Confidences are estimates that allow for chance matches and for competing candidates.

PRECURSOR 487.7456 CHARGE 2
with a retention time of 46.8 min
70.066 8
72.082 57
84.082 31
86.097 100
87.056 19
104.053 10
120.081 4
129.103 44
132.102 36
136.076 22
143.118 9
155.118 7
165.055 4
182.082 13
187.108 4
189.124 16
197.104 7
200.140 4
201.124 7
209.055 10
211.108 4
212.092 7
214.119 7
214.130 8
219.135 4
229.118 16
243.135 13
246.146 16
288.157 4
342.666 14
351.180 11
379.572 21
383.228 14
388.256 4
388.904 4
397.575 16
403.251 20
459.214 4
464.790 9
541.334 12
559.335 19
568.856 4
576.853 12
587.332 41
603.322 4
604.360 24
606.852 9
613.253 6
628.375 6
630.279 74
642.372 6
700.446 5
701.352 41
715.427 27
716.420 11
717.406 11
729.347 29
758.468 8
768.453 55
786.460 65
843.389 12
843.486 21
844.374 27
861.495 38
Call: GRNMGNVNL (prob. 99%)
Precursor error: +0.3 ppm | Explained intensity: 37% | Cleavages seen: 5 of 8 | Source protein: Rho GTPase-activating protein 29 (ARHGAP29, Q52LW3) | Protein positions: 1036-1044
Matched peaks:
72.08 → imm V
86.10 → imm L/I
87.06 → imm N
104.05 → imm M
132.10 → y1
197.10 → b2-17
214.13 → b2
229.12 → y2-17
246.15 → y2
459.21 → b4
613.25 → b6-17
630.28 → b6
701.35 → a7
729.35 → b7
843.39 → b8
Probable co-eluting peptide: GRLPYKAGL, charge 2, m/z 487.79; its peaks: y2 189.12, y4 388.26, b5 587.33, b6 715.43, b7 786.46, b8 843.49

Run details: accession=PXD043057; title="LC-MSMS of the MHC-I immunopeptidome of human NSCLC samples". The specimen is from Homo sapiens. Conditions of this sample: material: lung tumor tissue; clinical group: non-small cell lung carcinoma; extract: MHC class I immunoprecipitation (W6/32), eluted peptides. Note that the peptides were measured with no protease digestion. The data come from orbitrap.